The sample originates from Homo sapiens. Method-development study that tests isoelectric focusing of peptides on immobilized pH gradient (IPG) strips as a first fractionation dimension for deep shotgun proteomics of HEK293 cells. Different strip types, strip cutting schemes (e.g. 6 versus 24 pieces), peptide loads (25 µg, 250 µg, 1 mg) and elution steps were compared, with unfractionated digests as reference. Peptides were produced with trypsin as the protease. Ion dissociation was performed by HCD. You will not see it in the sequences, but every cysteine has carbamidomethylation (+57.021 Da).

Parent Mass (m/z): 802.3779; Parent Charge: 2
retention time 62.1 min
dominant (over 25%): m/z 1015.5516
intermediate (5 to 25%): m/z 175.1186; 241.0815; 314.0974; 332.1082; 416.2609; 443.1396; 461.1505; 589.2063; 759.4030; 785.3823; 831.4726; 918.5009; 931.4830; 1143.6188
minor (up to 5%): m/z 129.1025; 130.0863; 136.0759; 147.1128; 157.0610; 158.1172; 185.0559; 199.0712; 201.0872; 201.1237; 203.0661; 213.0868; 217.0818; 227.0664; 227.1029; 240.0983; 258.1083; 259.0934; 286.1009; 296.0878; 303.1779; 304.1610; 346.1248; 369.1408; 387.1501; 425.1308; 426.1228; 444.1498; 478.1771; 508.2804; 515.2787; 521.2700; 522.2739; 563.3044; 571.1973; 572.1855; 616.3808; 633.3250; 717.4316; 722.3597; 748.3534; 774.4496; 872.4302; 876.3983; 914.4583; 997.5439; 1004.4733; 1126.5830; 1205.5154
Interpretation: N[Deamidated]SEEQPSGGTTVLQR - high
Modified residues: deamidation on N1; Calculated monoisotopic mass: 1602.7485 Da; Precursor mass error: -4.5 ppm; Explained intensity: 73%; Bonds covered: 12 of 14; Order taken from the database: N1-S2, T11-V12
Interpreted peaks:
1015.5516: y10
314.0974: b3-18
461.1505: b4
175.1186: y1
443.1396: b4-18
416.2609: y3
589.2063: b5
241.0815: internal EE-18
831.4726: y8
918.5009: y9
1143.6188: y11
332.1082: b3
258.1083: internal EQ
616.3808: y5
259.0934: internal EE
203.0661: b2
199.0712: internal SE-18
563.3044: y11-18^2+
387.1501: internal EEQ
369.1408: internal EEQ-18
240.0983: internal EQ-18
508.2804: y10^2+
1126.5830: y11-17
185.0559: b2-18
774.4496: y7
997.5439: y10-18
303.1779: y2
201.1237: internal TV
217.0818: internal SE
346.1248: internal SEE
717.4316: y6
571.1973: b5-18
572.1855: b5-17